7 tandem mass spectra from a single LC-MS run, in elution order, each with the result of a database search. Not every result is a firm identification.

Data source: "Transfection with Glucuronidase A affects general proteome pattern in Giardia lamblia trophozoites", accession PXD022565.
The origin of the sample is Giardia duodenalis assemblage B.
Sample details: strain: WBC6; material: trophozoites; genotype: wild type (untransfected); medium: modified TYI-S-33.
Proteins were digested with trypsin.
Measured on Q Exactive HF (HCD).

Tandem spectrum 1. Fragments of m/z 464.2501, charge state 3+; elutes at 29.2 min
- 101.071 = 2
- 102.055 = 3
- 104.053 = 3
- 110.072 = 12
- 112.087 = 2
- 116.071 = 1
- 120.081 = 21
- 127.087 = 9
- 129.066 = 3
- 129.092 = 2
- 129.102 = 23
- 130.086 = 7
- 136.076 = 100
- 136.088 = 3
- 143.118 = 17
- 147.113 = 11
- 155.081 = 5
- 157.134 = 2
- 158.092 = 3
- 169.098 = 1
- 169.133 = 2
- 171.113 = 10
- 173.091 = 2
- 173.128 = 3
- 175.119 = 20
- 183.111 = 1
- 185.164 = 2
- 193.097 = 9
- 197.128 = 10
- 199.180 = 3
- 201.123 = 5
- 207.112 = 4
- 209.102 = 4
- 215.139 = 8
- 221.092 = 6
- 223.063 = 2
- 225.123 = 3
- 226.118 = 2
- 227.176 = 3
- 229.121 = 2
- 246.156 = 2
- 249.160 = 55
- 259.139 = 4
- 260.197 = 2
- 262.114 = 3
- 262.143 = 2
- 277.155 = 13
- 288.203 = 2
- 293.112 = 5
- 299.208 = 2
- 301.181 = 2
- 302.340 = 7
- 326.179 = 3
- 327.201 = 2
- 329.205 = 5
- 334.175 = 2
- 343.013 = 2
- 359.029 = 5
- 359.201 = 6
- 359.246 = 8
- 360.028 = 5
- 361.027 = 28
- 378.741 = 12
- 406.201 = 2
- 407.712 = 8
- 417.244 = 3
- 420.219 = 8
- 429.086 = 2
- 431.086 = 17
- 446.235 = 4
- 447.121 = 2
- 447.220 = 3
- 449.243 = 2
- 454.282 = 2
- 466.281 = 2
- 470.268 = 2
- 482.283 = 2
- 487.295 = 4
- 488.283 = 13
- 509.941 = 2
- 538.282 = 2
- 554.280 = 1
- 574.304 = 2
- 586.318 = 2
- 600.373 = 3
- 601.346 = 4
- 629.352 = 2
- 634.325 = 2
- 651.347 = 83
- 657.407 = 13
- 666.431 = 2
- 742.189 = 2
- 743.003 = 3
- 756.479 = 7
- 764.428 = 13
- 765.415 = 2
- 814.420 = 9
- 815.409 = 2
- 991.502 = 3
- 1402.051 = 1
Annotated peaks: -
Possible sequences: not identified
Neutral mass: 1389.728 Da

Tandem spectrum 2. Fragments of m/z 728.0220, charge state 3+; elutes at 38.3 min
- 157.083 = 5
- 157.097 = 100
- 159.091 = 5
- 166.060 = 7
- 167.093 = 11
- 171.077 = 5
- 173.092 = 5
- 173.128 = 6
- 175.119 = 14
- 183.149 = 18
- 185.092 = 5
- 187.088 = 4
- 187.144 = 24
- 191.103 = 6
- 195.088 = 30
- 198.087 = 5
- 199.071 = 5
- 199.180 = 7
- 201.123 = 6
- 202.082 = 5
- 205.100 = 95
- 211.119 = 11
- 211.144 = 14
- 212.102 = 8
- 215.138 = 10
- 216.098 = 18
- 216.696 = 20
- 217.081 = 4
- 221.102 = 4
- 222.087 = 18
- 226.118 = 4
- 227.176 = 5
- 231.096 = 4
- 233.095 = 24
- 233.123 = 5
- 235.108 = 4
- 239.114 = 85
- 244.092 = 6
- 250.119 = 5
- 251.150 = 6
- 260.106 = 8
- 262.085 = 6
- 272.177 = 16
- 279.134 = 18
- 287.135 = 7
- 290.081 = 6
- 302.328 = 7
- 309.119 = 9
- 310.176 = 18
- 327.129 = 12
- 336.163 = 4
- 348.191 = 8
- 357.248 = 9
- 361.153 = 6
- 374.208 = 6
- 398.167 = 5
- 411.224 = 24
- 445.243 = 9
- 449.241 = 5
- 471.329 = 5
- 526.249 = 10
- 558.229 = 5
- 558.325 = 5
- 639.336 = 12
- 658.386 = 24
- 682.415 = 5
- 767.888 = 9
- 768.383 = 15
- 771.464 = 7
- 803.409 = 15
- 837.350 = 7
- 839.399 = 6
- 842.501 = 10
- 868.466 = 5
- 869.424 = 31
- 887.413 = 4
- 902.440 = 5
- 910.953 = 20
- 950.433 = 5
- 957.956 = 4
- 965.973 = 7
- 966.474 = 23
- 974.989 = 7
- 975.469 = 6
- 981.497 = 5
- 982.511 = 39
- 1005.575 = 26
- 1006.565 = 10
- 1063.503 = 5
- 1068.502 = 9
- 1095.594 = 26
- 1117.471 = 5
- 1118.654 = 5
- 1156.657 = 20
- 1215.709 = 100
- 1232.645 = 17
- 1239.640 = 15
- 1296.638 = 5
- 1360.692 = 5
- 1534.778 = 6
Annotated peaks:
310.176  y2
411.224  y3
526.249  y4
639.336  y5
768.383  y6
869.424  y7
982.511  y8
1095.594  y9
1232.645  y10
1534.778  y13
767.888  y13^2
803.409  y14^2
910.953  y16^2
974.989  y17^2
233.095  b2
361.153  b3
902.440  y16-NH3^2
965.973  y17-H2O^2
966.474  y17-NH3^2
558.229  b5-H2O
205.100  a2
287.135  int. SQA
Possible sequences:
#1 TMQSQASSQHLLTELDTYK at M+1 - good, 90%
Elemental formula: C92H149N25O34S | Intensity explained: 31% | Cleavages seen: 13 of 18 | Neutral mass: 2181.044 Da (M+1 peak)

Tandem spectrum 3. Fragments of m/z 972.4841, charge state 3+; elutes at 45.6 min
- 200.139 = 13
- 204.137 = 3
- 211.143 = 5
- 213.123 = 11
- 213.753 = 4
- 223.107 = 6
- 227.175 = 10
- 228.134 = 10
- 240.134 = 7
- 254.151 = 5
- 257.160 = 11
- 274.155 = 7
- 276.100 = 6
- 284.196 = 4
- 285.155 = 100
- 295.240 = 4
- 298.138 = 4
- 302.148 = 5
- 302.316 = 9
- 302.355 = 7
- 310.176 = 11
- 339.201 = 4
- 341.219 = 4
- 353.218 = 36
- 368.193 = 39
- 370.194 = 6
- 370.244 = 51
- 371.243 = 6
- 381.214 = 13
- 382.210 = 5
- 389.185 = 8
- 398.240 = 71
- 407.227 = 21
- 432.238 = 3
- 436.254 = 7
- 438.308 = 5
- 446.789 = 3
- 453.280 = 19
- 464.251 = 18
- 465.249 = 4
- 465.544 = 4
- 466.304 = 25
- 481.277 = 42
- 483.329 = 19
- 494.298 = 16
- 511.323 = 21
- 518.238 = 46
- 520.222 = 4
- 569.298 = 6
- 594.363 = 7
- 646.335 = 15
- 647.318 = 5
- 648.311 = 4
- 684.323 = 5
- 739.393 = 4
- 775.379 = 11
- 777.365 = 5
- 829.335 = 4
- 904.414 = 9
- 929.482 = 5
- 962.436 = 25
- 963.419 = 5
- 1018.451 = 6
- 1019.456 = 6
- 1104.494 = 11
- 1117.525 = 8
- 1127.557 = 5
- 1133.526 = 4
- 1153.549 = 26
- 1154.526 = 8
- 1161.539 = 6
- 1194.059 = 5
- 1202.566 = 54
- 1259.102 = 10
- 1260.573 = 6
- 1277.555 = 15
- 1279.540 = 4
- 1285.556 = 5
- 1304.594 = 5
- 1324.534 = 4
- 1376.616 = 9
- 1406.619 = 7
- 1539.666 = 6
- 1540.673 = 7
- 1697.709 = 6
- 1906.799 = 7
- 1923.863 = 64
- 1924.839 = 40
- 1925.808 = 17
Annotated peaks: -
Possible sequences: no peptide assigned
Neutral mass: 2914.430 Da

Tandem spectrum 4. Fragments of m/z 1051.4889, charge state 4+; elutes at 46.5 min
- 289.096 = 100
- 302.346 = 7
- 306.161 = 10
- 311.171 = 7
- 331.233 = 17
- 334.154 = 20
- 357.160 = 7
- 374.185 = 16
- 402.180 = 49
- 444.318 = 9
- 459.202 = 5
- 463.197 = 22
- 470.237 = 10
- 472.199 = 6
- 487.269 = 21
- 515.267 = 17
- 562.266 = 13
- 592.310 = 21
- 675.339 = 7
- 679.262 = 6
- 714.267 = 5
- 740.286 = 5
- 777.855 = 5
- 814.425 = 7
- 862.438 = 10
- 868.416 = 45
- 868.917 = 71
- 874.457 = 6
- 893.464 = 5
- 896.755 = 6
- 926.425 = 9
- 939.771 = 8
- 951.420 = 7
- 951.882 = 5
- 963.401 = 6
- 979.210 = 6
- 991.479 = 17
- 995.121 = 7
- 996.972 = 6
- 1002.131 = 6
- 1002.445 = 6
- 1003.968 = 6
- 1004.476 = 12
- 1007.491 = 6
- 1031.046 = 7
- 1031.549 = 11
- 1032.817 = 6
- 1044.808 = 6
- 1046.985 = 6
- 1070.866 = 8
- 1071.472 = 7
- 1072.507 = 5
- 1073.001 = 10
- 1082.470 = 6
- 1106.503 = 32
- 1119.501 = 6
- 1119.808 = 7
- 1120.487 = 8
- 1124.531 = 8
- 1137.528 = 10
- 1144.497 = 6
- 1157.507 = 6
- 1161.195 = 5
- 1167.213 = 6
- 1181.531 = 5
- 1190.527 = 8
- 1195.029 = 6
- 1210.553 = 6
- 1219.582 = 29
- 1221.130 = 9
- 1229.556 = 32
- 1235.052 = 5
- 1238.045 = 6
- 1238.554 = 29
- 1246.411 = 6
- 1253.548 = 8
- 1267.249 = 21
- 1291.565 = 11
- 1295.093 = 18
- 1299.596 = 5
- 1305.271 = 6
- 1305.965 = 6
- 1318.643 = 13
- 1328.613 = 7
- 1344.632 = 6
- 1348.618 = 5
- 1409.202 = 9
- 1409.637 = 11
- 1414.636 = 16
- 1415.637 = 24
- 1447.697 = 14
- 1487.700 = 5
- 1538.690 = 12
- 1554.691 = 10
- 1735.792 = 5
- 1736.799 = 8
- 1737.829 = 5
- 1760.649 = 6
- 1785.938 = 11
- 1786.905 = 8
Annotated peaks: -
Possible sequences: unknown
Neutral mass: 4201.926 Da

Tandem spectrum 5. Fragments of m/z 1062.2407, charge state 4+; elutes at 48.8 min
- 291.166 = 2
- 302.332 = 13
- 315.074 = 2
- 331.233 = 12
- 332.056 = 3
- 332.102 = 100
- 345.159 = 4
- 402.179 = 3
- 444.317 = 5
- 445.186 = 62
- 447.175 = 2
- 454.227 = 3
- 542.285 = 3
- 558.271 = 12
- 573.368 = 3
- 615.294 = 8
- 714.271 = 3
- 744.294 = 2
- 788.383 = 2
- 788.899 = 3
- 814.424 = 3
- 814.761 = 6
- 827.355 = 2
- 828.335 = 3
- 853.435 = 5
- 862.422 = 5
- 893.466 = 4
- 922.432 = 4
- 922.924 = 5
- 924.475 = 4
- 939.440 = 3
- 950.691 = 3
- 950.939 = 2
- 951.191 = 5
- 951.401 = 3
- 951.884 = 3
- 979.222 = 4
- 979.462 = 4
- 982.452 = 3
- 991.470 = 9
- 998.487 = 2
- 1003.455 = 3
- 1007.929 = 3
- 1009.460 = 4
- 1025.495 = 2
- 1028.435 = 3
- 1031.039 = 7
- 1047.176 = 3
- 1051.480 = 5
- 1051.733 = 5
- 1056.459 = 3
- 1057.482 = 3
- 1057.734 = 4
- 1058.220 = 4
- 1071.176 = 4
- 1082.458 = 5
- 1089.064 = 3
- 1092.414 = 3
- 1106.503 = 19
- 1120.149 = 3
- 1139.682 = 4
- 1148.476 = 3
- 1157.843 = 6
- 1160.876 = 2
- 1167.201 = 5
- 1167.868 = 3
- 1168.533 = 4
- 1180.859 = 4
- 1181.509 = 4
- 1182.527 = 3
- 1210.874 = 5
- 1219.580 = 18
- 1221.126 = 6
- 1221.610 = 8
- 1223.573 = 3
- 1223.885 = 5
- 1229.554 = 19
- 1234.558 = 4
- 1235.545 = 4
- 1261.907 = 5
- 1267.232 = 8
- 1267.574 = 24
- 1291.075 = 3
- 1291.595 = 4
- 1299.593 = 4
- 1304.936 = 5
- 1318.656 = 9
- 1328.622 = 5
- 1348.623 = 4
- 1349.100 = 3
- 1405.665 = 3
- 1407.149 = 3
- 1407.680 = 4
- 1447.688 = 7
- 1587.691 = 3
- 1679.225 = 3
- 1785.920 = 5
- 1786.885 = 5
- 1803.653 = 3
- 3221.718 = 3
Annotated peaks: -
Possible sequences: unknown
Neutral mass: 4244.934 Da

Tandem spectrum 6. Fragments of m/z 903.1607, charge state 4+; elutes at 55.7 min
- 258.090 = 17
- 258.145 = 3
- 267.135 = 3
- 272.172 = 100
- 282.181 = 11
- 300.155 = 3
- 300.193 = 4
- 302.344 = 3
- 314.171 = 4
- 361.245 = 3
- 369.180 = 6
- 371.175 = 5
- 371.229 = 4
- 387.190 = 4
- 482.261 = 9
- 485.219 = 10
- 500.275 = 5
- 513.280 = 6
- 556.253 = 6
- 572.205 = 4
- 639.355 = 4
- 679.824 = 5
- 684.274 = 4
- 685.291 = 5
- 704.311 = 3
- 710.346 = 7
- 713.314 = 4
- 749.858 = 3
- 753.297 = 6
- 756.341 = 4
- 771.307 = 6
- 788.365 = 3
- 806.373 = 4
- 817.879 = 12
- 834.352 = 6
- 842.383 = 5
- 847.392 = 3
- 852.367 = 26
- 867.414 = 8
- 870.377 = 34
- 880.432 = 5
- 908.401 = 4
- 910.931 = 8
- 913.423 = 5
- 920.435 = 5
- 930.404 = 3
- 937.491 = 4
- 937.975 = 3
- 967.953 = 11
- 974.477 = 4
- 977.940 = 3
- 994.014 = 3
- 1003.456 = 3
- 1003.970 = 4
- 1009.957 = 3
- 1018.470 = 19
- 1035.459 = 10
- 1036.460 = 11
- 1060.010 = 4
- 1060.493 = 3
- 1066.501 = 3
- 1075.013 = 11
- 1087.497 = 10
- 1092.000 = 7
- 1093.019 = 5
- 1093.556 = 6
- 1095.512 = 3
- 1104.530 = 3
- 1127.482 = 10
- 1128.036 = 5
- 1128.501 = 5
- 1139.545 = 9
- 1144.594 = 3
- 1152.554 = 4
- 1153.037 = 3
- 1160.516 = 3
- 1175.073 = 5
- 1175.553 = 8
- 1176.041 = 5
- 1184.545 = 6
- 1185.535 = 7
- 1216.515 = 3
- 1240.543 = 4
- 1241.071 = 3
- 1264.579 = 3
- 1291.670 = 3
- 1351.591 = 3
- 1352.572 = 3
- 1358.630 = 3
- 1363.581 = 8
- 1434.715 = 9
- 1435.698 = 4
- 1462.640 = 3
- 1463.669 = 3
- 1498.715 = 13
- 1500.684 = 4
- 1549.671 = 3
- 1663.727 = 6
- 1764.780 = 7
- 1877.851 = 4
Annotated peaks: -
Possible sequences: no reliable match
Neutral mass: 3608.614 Da

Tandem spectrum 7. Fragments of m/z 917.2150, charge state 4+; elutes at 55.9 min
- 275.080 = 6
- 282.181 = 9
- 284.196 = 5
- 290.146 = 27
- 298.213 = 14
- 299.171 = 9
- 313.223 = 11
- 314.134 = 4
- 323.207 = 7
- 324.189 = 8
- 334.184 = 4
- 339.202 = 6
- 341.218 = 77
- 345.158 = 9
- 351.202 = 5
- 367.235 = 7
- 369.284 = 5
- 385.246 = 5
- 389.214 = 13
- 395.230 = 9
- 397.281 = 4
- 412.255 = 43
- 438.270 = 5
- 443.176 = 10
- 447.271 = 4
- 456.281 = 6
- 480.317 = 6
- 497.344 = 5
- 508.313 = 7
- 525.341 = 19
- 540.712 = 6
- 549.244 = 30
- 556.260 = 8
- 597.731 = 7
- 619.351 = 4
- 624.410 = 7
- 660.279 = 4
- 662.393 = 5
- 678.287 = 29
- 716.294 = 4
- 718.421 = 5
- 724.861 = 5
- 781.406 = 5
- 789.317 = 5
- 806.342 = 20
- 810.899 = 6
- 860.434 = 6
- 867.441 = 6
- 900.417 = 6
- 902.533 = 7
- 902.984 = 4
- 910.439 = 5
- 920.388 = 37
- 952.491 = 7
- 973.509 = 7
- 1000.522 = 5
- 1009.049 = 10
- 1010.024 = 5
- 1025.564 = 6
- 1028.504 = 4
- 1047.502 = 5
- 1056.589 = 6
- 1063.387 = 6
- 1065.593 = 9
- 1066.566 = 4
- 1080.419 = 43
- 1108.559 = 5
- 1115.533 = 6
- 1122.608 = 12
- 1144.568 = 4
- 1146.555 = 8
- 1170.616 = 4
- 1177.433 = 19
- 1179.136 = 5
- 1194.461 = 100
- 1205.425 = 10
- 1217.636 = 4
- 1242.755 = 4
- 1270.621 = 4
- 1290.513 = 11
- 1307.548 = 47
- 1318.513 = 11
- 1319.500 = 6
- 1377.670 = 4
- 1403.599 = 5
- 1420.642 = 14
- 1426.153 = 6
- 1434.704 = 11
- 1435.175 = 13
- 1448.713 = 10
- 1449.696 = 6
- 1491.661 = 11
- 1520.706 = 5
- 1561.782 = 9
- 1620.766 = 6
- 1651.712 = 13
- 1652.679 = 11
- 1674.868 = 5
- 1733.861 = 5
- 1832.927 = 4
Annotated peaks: -
Possible sequences: no confident match
Neutral mass: 3664.831 Da